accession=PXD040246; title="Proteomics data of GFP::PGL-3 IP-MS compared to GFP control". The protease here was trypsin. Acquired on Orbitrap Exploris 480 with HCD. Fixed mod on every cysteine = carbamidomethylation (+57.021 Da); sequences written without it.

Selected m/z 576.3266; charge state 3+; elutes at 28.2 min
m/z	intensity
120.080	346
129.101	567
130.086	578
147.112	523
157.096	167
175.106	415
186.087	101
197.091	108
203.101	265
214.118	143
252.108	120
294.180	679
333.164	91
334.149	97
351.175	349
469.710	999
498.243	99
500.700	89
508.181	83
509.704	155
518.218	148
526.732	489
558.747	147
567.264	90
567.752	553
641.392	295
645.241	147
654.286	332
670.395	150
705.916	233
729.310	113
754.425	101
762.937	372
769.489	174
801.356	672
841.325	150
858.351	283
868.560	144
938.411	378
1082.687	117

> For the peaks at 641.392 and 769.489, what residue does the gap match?
The separation is 128.097, consistent with lysine (K) at residue mass 128.095.

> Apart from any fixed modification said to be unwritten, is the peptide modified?
No.

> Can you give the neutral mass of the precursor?
1725.958 Da, from (m/z − 1.00728) × 3.

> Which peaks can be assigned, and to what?
y1-18 (129.101), y1-17 (130.086), y1 (147.112), a2 (175.106), b2 (203.101), y6 (641.392), y12(2+) (670.395), y13(2+) (705.916), y14-17(2+) (754.425), y14(2+) (762.937), y7 (769.489), y8 (868.560), y10 (1082.687)

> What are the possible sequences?
TTNAEQTLVKPVGIQK
Posterior probability: 0.99

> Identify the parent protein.
Phosphoacetylglucosamine mutase (pgm-3, Q19680), residues 480 to 495.

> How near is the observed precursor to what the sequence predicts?
The calculated m/z comes out at 576.3281, for an error of -2.6 ppm.

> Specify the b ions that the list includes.
b2.